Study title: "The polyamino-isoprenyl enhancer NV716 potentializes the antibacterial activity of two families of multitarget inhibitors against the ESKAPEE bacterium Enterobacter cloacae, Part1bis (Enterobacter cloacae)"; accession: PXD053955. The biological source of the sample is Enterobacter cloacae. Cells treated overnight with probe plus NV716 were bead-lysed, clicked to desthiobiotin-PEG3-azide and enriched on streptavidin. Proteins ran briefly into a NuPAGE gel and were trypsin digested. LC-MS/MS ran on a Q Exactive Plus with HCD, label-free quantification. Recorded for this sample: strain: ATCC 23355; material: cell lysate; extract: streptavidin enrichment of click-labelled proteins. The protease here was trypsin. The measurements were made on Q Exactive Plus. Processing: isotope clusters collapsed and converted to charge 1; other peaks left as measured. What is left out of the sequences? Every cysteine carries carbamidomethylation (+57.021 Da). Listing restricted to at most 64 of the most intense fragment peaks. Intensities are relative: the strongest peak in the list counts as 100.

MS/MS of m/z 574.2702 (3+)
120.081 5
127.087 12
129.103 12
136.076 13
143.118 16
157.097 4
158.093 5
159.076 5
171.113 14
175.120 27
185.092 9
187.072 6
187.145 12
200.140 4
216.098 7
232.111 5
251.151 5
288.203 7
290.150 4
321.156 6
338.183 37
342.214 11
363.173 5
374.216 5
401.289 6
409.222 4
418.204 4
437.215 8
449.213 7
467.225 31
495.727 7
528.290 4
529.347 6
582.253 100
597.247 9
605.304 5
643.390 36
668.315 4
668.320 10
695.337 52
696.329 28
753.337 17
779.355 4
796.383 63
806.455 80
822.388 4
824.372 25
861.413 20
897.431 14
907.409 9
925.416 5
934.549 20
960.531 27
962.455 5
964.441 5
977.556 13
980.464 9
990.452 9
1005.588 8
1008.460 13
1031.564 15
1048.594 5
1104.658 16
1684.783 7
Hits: {"GELHCVGATTLDEYR": 0.99}
Modified residues: only the fixed ones; Formula: C72H113N21O26S; Calculated monoisotopic mass: 1719.7886 Da; Precursor mass error: +0.1 ppm; Bond coverage: 11 of 14; Observed mass: 1719.789 Da; Order not shown by the fragments: G1-E2, L3-H4, V6-G7
Assignments: 175.120 [y1] | 338.183 [y2] | 467.225 [y3] | 582.253 [y4] | 695.337 [y5] | 796.383 [y6] | 897.431 [y7] | 187.072 [b2] | 437.215 [b4] | 597.247 [b5] | 753.337 [b7] | 824.372 [b8] | 925.416 [b9] | 158.093 [y1-NH3] | 321.156 [y2-NH3] | 449.213 [y3-H2O] | 779.355 [y6-NH3] | 907.409 [b9-H2O] | 1008.460 [b10-H2O] | 159.076 [a2] | 409.222 [a4] | 129.103 [internal-VG-CO] | 157.097 [internal-VG] | 251.151 [internal-LH] | 136.076 [Y immonium]